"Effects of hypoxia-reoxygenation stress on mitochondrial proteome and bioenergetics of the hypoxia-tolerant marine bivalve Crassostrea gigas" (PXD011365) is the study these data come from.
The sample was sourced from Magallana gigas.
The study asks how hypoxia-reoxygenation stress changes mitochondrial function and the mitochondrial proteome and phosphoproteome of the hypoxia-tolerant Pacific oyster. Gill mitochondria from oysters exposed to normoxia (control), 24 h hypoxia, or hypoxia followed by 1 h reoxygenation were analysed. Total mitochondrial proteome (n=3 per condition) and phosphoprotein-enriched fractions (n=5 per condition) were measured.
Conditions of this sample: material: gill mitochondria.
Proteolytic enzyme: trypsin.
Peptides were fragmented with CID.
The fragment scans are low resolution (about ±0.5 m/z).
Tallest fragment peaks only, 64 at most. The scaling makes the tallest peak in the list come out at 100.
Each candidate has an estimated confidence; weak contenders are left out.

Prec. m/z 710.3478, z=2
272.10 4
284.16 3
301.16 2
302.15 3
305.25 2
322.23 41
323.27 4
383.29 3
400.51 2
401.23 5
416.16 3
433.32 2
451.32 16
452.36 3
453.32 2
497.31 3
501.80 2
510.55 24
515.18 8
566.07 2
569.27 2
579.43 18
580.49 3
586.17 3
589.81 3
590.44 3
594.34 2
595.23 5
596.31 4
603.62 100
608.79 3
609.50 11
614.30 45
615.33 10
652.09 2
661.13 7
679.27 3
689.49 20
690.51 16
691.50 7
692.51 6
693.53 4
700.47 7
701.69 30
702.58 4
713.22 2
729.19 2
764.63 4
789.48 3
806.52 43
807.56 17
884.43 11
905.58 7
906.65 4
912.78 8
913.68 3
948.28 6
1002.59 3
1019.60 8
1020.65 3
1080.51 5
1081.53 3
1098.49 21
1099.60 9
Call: (ac)-GDGENVVQKEFR (0.99)
Modifications: acetylation on the N-terminus | Calculated monoisotopic mass: 1418.6790 Da | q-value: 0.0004 | Protein match: NADH dehydrogenase [ubiquinone] 1 beta subcomplex subunit 10 (A0A8W8MTE9) | Position in protein: 2-13 | Species: Magallana gigas | Residues whose order the peaks leave open: G1-D2, F11-R12
Labelled peaks:
272.10 4 b3
284.16 3 unassigned
301.16 2 unassigned
302.15 3 unassigned
305.25 2 y2-NH3
322.23 41 y2
323.27 4 unassigned
383.29 3 b4-H2O
400.51 2 unassigned
401.23 5 b4
416.16 3 unassigned
433.32 2 unassigned
451.32 16 y3
452.36 3 y3 13C
453.32 2 unassigned
497.31 3 b5-H2O
501.80 2 unassigned
510.55 24 y8 2+
515.18 8 b5
566.07 2 unassigned
569.27 2 unassigned
579.43 18 y4
580.49 3 y4 13C
586.17 3 unassigned
589.81 3 unassigned
590.44 3 unassigned
594.34 2 unassigned
595.23 5 unassigned
596.31 4 unassigned
603.62 100 y10 2+
608.79 3 unassigned
609.50 11 unassigned
614.30 45 b6
615.33 10 b6 13C
652.09 2 unassigned
661.13 7 unassigned
679.27 3 unassigned
689.49 20 y5-H2O
690.51 16 unassigned
691.50 7 unassigned
692.51 6 unassigned
693.53 4 unassigned
700.47 7 unassigned
701.69 30 parent-H2O 2+
702.58 4 unassigned
713.22 2 b7
729.19 2 unassigned
764.63 4 unassigned
789.48 3 y6-NH3
806.52 43 y6
807.56 17 y6 13C
884.43 11 unassigned
905.58 7 y7
906.65 4 y7 13C
912.78 8 unassigned
913.68 3 unassigned
948.28 6 unassigned
1002.59 3 y8-NH3
1019.60 8 y8
1020.65 3 y8 13C
1080.51 5 b10-H2O
1081.53 3 unassigned
1098.49 21 b10
1099.60 9 b10 13C